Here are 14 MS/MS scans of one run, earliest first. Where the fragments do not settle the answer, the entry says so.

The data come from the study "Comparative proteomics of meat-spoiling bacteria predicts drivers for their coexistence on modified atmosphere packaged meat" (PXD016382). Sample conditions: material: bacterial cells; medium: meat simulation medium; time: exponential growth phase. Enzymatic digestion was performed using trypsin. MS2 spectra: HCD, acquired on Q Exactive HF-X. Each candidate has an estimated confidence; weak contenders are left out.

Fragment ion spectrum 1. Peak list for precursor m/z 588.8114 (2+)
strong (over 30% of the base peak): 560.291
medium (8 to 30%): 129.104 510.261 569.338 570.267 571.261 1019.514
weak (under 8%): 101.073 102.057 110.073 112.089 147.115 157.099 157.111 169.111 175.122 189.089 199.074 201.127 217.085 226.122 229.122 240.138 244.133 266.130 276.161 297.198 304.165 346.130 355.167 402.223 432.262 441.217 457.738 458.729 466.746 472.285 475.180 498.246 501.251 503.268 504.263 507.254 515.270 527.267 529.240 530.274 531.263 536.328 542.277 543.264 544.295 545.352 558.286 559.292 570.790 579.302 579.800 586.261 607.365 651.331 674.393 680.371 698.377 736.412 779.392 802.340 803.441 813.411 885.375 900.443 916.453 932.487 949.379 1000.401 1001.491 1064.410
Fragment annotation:
y1 175.122
y2 304.165
y3 432.262
y4 545.352
y5 674.393
y6 803.441
y6++ 402.223
y7 932.487
y7++ 466.746
y8 1019.514
y8++ 510.261
b2 157.099
b3 244.133
b9 1001.491
b9++ 501.251
y1-H2O 157.111
y7-H2O++ 457.738
b3-H2O 226.122
b4-H2O 355.167
a2 129.104
p-H2O++ 579.302
p-NH3++ 579.800
int(SEE) 346.130
Imm-E 102.057
Imm-R-NH3 112.089
Hits: {"GVSEEEIKER with an M+1 precursor": "high"}
Precursor neutral mass: 1175.608 Da (M+1 peak)

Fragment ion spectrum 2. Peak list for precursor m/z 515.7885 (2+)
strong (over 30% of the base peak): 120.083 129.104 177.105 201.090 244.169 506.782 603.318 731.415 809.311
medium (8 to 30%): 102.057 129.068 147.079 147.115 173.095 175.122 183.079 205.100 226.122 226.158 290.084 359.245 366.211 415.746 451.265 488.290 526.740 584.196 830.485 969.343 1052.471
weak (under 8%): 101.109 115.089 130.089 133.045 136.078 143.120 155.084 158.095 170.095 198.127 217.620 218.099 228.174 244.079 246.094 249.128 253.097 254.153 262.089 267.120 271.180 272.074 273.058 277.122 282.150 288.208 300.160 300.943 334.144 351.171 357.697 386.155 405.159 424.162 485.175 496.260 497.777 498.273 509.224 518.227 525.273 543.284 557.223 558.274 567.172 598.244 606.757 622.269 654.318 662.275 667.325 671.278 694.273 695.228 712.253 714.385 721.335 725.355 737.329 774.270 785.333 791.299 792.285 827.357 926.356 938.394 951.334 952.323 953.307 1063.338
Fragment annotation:
y1 175.122
y2 288.208
y3 359.245
y4 488.290
y5 603.318
y6 731.415
y6++ 366.211
y7 830.485
y7++ 415.746
y8++ 451.265
b2 201.090
b3 300.160
b5 543.284
y1-NH3 158.095
y2-NH3 271.180
y6-NH3 714.385
y6-NH3++ 357.697
b2-H2O 183.079
b3-H2O 282.150
b5-H2O 525.273
b6-H2O 654.318
b7-H2O 725.355
a1 102.057
a2 173.095
p-H2O++ 506.782
int(VK) 228.174
Imm-K 101.109
Hits: {"EAVKDEAIR": "high"}
Mass error: +16.5 ppm
Precursor neutral mass: 1029.562 Da
Cleavage: one end was not made by the enzyme

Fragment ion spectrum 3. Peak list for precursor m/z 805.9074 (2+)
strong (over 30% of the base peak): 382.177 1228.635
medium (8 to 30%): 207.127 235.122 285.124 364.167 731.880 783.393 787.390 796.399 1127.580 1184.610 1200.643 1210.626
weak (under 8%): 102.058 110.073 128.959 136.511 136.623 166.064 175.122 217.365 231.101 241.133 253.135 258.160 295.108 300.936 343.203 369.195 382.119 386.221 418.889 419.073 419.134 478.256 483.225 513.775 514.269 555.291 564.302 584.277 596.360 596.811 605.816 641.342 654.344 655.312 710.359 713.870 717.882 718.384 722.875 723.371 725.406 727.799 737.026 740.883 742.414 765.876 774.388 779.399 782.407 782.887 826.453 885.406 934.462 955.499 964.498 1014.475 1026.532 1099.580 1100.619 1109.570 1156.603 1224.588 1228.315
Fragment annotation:
y2 285.124
y3 382.177
y4 483.225
y5 584.277
y6 655.312
y8 885.406
y11 1224.588
b2 258.160
b3 386.221
b5 596.360
b6 725.406
b7 826.453
b8 955.499
b8++ 478.256
b9 1026.532
b9++ 513.775
b10 1127.580
b10++ 564.302
b11 1228.635
b13++ 731.880
y3-H2O 364.167
b2-NH3 241.133
b3-NH3 369.195
b10-H2O 1109.570
b10-H2O++ 555.291
b11-H2O 1210.626
b11-H2O++ 605.816
b12-H2O++ 654.344
b13-H2O++ 722.875
b13-NH3++ 723.371
a11 1200.643
p-H2O++ 796.399
int(PH-CO) 207.127
int(ET) 231.101
int(PH) 235.122
Imm-E 102.058
Imm-H 110.073
Hits: {"TRQPLETEATTPHE with an M+1 precursor": "high"}
Precursor neutral mass: 1609.800 Da (M+1 peak)

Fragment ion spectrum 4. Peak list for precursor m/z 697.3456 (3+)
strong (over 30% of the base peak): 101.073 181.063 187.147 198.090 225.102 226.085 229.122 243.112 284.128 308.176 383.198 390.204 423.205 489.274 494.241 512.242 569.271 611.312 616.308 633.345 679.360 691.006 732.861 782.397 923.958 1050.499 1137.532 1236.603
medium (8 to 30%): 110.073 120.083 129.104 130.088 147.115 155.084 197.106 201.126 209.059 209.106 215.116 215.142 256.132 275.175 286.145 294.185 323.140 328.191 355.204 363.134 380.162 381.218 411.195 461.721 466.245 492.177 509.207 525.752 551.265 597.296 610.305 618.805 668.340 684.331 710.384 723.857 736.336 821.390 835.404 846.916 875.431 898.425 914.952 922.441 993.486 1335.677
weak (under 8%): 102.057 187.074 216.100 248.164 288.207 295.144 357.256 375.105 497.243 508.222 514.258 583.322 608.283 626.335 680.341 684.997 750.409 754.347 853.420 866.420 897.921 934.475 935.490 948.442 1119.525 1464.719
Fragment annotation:
y1 147.115
y2 294.185
y3 381.218
y5 597.296
y6 684.331
y7 821.390
y7++ 411.195
y8 922.441
y8++ 461.721
y9 993.486
y9++ 497.243
y10 1050.499
y10++ 525.752
y11 1137.532
y11++ 569.271
y12 1236.603
y12++ 618.805
y13 1335.677
y13++ 668.340
y14 1464.719
y14++ 732.861
y15++ 782.397
y16++ 846.916
y17++ 875.431
y18++ 923.958
y18+++ 616.308
b2 243.112
b7 754.347
b8 853.420
b18++ 898.425
y1-H2O 129.104
y1-NH3 130.088
y11-H2O 1119.525
y14-H2O++ 723.857
y17-H2O++ 866.420
y18-H2O++ 914.952
b2-H2O 225.102
b2-NH3 226.085
b3-NH3 323.140
b4-NH3 380.162
b5-H2O 508.222
b5-NH3 509.207
b7-H2O 736.336
b8-H2O 835.404
b9-H2O 934.475
a1 101.073
a2 215.116
p-H2O+++ 691.006
int(PG) 155.084
int(GE) 187.074
int(SGA-H2O) 198.090
int(EV-CO) 201.126
int(SGA) 216.100
int(EV) 229.122
int(PGE) 284.128
int(GEV) 286.145
int(VEV) 328.191
int(PGEV) 383.198
int(PGEVE) 512.242
int(PGEVEV) 611.312
Imm-E 102.057
Imm-H 110.073
Imm-F 120.083
Hits: {"QNPGEVEVVSGATHSSESFK with an M+1 precursor": "high"}
Precursor neutral mass: 2089.015 Da (M+1 peak)

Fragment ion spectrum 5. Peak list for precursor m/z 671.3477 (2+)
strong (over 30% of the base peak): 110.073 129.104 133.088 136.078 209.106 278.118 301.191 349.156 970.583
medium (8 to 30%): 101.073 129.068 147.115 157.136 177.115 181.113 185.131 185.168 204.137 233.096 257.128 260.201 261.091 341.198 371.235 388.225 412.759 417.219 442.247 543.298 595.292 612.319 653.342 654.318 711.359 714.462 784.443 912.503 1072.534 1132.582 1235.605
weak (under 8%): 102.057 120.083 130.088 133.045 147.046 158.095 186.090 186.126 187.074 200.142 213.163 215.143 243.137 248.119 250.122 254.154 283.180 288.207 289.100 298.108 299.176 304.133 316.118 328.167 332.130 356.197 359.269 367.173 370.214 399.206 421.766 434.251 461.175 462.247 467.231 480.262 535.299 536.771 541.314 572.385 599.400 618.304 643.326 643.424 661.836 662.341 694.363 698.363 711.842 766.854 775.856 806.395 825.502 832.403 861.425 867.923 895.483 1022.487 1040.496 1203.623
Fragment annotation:
y1 147.115
y2 204.137
y3 301.191
y4 388.225
y5 535.299
y6 698.363
y7 861.425
y10 1132.582
y11 1203.623
b2 209.106
b5 480.262
b6 643.326
b7 806.395
b9 1040.496
y1-H2O 129.104
y1-NH3 130.088
y2-H2O 186.126
y3-H2O 283.180
y4-H2O 370.214
b3-H2O 248.119
b9-H2O 1022.487
a2 181.113
p-H2O++ 661.836
Imm-H 110.073
Imm-F 120.083
Imm-Y 136.078
p-H2O++ M+1 662.341
Hits: {"HAGTIYYFSPGK with an M+1 precursor": "high"}
Precursor neutral mass: 1340.681 Da (M+1 peak)

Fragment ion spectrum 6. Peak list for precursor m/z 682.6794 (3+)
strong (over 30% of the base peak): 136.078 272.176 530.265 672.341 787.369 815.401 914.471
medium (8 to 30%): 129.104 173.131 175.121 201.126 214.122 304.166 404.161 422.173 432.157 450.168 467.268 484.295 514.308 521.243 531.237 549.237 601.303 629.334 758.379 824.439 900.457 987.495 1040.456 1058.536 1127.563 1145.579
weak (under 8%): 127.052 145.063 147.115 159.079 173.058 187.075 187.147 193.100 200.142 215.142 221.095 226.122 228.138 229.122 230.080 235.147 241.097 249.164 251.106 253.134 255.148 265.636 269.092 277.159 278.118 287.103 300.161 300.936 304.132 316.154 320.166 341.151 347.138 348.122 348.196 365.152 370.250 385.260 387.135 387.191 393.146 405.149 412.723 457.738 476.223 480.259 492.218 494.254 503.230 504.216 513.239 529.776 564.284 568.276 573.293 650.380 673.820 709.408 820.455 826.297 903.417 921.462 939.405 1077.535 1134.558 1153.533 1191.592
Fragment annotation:
y1 175.121
y2 304.166
y4 530.265
y4++ 265.636
y5 601.303
y6 672.341
y7 787.369
y8 900.457
b4 370.250
b5 484.295
b7 709.408
b8 824.439
b8++ 412.723
b9 987.495
b9++ 494.254
b10 1058.536
b10++ 529.776
b11 1145.579
b11++ 573.293
y4-NH3 513.239
b5-NH3 467.268
b11-H2O 1127.563
b11-H2O++ 564.284
int(AS) 159.079
int(SI-CO) 173.131
int(DA) 187.075
int(SI) 201.126
int(PQ) 226.122
int(ID) 229.122
int(IDA) 300.161
int(SID) 316.154
int(PQD) 341.151
int(ASID) 387.191
int(PQDY) 504.216
Imm-Y 136.078
Hits: {"KGLANPQDYASIDAAPEER with an M+1 precursor": "high"}
Precursor neutral mass: 2045.016 Da (M+1 peak)

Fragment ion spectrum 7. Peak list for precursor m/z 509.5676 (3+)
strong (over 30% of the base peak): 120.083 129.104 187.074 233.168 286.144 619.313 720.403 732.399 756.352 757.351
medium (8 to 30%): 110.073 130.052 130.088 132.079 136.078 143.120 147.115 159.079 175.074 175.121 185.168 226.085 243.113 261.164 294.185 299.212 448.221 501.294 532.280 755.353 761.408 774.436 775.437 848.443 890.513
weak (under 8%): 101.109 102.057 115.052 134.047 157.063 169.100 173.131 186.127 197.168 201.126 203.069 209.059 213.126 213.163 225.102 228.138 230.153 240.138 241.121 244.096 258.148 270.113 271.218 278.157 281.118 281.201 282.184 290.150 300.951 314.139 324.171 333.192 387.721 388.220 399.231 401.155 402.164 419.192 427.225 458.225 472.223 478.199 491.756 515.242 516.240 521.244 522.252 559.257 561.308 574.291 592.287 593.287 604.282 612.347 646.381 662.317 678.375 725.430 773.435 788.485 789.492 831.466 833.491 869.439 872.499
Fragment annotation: none made
Hits: unassigned
Precursor neutral mass: 1525.681 Da

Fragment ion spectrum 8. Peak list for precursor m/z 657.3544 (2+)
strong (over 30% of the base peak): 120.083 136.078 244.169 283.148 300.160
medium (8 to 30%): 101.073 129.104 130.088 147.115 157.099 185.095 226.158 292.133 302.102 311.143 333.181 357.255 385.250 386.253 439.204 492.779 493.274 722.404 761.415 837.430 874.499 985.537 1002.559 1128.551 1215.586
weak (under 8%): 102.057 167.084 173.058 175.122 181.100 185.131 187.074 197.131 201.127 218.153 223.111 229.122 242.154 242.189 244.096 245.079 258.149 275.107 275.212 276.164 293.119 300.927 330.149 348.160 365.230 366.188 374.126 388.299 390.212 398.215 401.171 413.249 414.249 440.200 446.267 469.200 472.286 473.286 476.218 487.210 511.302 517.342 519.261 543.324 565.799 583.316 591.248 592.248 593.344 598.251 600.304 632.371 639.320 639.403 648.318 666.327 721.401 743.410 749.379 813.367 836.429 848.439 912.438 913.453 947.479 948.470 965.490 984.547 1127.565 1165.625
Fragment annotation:
y1 147.115
y2 275.212
y3 388.299
y4 517.342
y5 632.371
y6 761.415
y7 874.499
y8 1002.559
y9 1165.625
y9++ 583.316
b2 311.143
b3 439.204
y1-H2O 129.104
y1-NH3 130.088
y6-H2O 743.410
y8-H2O 984.547
y8-NH3 985.537
y8-H2O++ 492.779
y8-NH3++ 493.274
a2 283.148
int(EDE) 374.126
int(LEDE) 487.210
Imm-Q 101.073
Imm-E 102.057
Imm-F 120.083
Imm-Y 136.078
Hits: {"FYQLEDELKK with an M+1 precursor": "high"}
Precursor neutral mass: 1312.694 Da (M+1 peak)

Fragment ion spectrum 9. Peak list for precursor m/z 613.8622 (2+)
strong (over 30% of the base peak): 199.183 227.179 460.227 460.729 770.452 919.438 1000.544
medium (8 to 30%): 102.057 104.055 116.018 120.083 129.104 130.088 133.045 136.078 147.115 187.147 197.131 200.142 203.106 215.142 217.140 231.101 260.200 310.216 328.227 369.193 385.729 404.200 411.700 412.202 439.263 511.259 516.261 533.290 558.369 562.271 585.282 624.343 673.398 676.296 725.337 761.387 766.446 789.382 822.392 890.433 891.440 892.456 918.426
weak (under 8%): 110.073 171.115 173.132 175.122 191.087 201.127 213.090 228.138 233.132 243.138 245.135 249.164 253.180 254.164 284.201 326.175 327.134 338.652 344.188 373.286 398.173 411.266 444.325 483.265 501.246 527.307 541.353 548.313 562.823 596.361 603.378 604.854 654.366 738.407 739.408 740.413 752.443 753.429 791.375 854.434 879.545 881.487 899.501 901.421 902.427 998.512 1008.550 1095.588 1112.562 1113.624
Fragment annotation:
y1 147.115
y2 260.200
y3 373.286
y4 444.325
y5 558.369
y6 673.398
y7 770.452
y7++ 385.729
y8 899.501
y9 1000.544
y10 1113.624
b2 227.179
b3 328.227
b8 854.434
y1-H2O 129.104
y1-NH3 130.088
y7-NH3 753.429
y8-H2O 881.487
y10-H2O++ 548.313
b3-H2O 310.216
b4-H2O 439.263
a2 199.183
p-H2O++ 604.854
int(LTE-H2O) 326.175
int(PN[+0.9840]N) 327.134
int(LTE) 344.188
int(PN[+0.9840]NA) 398.173
int(PN[+0.9840]NAL) 511.259
int(PN[+0.9840]NALI) 624.343
Imm-E 102.057
Hits: {"ILTEPN[+0.9840]NALIK": "fairly high"}
Mass error: +14.7 ppm
Precursor neutral mass: 1225.710 Da

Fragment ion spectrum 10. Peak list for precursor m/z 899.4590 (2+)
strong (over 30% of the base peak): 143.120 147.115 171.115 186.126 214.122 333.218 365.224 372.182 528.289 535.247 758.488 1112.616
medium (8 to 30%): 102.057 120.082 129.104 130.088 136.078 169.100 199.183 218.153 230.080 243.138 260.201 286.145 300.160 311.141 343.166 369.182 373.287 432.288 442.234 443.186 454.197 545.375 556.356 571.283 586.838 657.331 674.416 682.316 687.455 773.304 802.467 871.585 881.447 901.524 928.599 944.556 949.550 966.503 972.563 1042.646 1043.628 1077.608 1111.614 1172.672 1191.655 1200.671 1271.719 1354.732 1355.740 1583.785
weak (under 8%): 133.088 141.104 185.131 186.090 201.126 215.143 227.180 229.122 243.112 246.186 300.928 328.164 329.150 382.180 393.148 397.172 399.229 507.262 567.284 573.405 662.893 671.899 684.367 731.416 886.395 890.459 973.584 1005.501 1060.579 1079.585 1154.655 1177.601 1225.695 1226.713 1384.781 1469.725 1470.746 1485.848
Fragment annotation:
y1 147.115
y2 246.186
y3 333.218
y4 432.288
y5 545.375
y6 674.416
y8 949.550
y9 1077.608
y10 1191.655
y11 1354.732
y13 1583.785
b2 214.122
b3 328.164
y1-H2O 129.104
y1-NH3 130.088
y9-NH3 1060.579
b3-NH3 311.141
a2 186.126
int(VND) 329.150
int(NDY) 393.148
Imm-E 102.057
Imm-F 120.082
Imm-Y 136.078
y11 M+1 1355.740
Hits: {"NVNDYNQFQELVSVK with an M+1 precursor": "high"}
Precursor neutral mass: 1796.903 Da (M+1 peak)

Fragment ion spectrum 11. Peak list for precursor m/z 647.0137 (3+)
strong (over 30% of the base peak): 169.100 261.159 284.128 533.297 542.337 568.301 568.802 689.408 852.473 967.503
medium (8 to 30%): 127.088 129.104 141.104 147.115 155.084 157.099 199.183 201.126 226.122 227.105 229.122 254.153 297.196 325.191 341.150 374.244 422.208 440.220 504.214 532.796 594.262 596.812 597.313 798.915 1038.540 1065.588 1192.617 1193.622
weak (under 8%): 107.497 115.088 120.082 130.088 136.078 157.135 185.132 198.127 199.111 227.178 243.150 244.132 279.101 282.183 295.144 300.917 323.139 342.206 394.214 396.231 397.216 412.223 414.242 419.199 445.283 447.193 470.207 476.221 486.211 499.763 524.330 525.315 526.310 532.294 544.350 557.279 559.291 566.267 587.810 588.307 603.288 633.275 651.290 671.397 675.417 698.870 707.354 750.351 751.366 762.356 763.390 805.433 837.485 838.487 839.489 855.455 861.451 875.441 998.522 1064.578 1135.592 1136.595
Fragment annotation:
y9 861.451
y10 998.522
y10++ 499.763
y14++ 698.870
y15++ 763.390
y16++ 798.915
y17++ 855.455
b2 229.122
b3 342.206
y6-NH3 603.288
a2 201.126
Hits: {"DIIAEGIDIHGLAASTADR with an M+1 precursor": "low"}
Precursor neutral mass: 1938.019 Da (M+1 peak)

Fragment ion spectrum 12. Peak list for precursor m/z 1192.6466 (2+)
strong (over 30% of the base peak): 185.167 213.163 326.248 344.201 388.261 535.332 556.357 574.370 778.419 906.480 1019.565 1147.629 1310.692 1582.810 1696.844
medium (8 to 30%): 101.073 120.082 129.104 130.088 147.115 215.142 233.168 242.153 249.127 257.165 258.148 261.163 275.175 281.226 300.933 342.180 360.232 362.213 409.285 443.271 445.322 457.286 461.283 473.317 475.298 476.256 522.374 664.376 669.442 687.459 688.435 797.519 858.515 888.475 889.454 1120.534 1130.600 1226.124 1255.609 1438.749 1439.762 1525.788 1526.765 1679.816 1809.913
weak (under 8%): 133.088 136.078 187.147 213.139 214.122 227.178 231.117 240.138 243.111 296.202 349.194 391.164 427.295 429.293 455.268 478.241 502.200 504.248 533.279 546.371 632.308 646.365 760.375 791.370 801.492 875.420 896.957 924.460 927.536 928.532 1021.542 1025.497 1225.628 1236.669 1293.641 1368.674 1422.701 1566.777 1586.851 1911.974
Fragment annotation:
y1 147.115
y2 275.175
y3 388.261
y4 535.332
y5 664.376
y6 778.419
y7 906.480
y8 1019.565
y9 1147.629
y10 1310.692
y11 1438.749
y12 1525.788
y13 1582.810
y14 1696.844
b2 213.163
b3 326.248
b4 473.317
b5 574.370
b6 687.459
b7 801.492
b8 858.515
b11 1236.669
y1-H2O 129.104
y1-NH3 130.088
y2-H2O 257.165
y2-NH3 258.148
y5-H2O 646.365
y7-H2O 888.475
y7-NH3 889.454
y9-NH3 1130.600
y14-NH3 1679.816
y15-NH3++ 896.957
b5-H2O 556.357
b6-H2O 669.442
b9-H2O 927.536
b9-NH3 928.532
a2 185.167
a4 445.322
a5 546.371
int(TL-CO) 187.147
int(TL) 215.142
int(FT-H2O) 231.117
int(IF-CO) 233.168
int(QI) 242.153
int(QN) 243.111
int(FT) 249.127
int(IF) 261.163
int(IFT-H2O) 344.201
int(VIF) 360.232
int(IFT) 362.213
int(NEF) 391.164
int(VIFT) 461.283
int(IFTL) 475.298
int(FTLN) 476.256
int(QYQI) 533.279
Imm-Q 101.073
Imm-F 120.082
Imm-Y 136.078
y11 M+1 1439.762
Hits: {"IVIFTLNGSQYQIQNEFLQK with an M+1 precursor": "fairly high"}
Precursor neutral mass: 2383.279 Da (M+1 peak)

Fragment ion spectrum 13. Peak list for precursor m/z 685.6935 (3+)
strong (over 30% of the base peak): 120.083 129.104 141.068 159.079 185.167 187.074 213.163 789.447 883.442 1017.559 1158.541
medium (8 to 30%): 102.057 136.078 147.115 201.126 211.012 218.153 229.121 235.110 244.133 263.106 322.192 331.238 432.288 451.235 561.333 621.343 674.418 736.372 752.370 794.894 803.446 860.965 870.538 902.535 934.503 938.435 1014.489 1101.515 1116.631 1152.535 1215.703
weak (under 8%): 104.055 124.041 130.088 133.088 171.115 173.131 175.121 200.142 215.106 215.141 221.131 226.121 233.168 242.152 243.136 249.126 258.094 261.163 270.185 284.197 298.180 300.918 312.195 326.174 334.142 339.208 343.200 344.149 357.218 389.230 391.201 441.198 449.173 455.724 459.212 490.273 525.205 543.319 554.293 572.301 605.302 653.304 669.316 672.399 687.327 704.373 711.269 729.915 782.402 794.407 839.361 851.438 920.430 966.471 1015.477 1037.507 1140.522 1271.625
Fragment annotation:
y1 147.115
y2 218.153
y3 331.238
y4 432.288
y5 561.333
y6 674.418
y7 789.447
y8 902.535
y9 1017.559
y10 1116.631
y11 1215.703
y12++ 672.399
y13++ 729.915
y14++ 803.446
y15++ 860.965
y16++ 934.503
b2 187.074
b3 334.142
b4 449.173
b6 711.269
b7 839.361
b8 938.435
b9 1037.507
b10 1152.535
y1-H2O 129.104
y1-NH3 130.088
y2-H2O 200.142
y2-NH3 201.126
y5-H2O 543.319
b8-H2O 920.430
a2 159.079
int(VD) 215.106
int(TI) 215.141
int(DL) 229.121
int(FD-CO) 235.110
int(LE) 243.136
int(DK) 244.133
int(FD) 263.106
int(DKV) 343.200
int(DLD) 344.149
int(FDK) 391.201
int(DLET) 459.212
int(FDKV) 490.273
int(FDFD) 525.205
Imm-E 102.057
Imm-F 120.083
Hits: {"GEFDFDKVVDLDLETIAK with an M+1 precursor": "high"}
Precursor neutral mass: 2054.059 Da (M+1 peak)

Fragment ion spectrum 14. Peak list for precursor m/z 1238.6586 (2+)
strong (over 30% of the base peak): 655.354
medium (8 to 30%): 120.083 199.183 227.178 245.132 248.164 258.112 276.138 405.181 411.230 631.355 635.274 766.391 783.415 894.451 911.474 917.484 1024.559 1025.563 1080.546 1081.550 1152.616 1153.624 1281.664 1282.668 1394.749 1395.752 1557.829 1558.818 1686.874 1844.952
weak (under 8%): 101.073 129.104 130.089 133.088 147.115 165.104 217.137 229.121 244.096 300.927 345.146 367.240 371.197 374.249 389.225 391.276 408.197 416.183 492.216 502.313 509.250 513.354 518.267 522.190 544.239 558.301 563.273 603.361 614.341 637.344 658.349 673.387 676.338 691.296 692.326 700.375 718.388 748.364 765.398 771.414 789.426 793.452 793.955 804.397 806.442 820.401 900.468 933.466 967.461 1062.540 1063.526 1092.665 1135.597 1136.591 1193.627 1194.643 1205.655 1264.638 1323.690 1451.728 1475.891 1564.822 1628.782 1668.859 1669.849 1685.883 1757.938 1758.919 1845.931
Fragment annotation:
y1 147.115
y2 248.164
y3 411.230
y4 558.301
y5 655.354
y6 783.415
y7 911.474
y8 1024.559
y9 1152.616
y10 1281.664
y11 1394.749
y12 1557.829
y13 1685.883
b2 227.178
b3 374.249
b4 502.313
b5 631.355
b6 718.388
b7 789.426
b8 917.484
b9 1080.546
b10 1193.627
y1-H2O 129.104
y1-NH3 130.089
y5-H2O 637.344
y6-H2O 765.398
y6-NH3 766.391
y7-NH3 894.451
y9-NH3 1135.597
y10-NH3 1264.638
y13-NH3 1668.859
b6-H2O 700.375
b7-H2O 771.414
b9-H2O 1062.540
b9-NH3 1063.526
a2 199.183
a5 603.361
int(PF-CO) 217.137
int(PF) 245.132
int(QE) 258.112
int(FQ) 276.138
int(QES) 345.146
int(LEQ) 371.197
int(LFQ) 389.225
int(FQE) 405.181
int(PFY) 408.197
int(QESA) 416.183
int(FQES) 492.216
int(LFQE) 518.267
Imm-Q 101.073
Imm-F 120.083
y8 M+1 1025.563
b9 M+1 1081.550
y9-NH3 M+1 1136.591
y9 M+1 1153.624
y10 M+1 1282.668
y11 M+1 1395.752
y13-NH3 M+1 1669.849
y13 M+1 1686.874
Hits: {"LLFQESAQYLEQLQQPFYTK with an M+2 precursor": "high"}
Precursor neutral mass: 2475.303 Da (M+2 peak)